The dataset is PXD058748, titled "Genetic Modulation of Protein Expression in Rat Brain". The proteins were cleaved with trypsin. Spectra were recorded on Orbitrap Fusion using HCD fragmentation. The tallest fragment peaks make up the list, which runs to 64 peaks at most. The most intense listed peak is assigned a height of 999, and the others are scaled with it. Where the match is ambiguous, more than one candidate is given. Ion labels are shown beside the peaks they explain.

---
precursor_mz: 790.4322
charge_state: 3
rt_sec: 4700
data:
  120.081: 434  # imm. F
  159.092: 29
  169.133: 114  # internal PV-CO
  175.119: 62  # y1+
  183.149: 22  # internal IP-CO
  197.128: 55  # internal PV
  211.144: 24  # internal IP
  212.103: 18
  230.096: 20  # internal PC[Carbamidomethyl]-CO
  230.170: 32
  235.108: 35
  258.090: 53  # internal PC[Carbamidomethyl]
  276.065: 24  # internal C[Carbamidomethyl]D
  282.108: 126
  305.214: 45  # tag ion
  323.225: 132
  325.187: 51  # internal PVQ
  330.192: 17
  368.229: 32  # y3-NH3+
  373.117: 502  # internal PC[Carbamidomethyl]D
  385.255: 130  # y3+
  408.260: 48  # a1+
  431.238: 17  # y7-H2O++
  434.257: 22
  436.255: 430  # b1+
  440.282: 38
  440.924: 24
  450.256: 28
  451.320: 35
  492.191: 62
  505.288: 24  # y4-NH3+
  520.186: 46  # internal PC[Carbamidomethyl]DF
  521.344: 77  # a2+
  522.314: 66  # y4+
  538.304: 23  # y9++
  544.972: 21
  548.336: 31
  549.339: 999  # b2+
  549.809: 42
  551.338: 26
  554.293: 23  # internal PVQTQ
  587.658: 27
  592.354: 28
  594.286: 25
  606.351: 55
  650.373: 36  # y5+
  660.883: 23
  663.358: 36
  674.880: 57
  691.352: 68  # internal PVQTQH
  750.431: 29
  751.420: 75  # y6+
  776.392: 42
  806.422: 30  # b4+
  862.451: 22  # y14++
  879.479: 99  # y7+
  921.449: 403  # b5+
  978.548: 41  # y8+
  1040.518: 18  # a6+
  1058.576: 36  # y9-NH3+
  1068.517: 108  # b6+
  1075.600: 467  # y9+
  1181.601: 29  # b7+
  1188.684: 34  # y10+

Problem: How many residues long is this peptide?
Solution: 17 residues long.

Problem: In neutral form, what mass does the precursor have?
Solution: Result 2368.275 Da; calc: (m/z − 1.00728) × 3.

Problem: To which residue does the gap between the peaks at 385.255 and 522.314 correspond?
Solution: Delta = 137.059; match: histidine (H) (residue mass 137.059).

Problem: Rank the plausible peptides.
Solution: [TMTpro]-MIPC[Carbamidomethyl]DFLIPVQTQHPIR
How sure: 0.99

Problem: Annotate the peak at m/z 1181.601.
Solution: m/z 1181.601, ion b7+, the first 7 residues (MIPCDFL), charge 1+.

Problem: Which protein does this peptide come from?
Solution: Glucose-6-phosphate isomerase (Gpi, Q6P6V0), residues 401 to 417.

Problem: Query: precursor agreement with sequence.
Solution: Referenced to the computed m/z of 790.4313, the error is +1.2 ppm.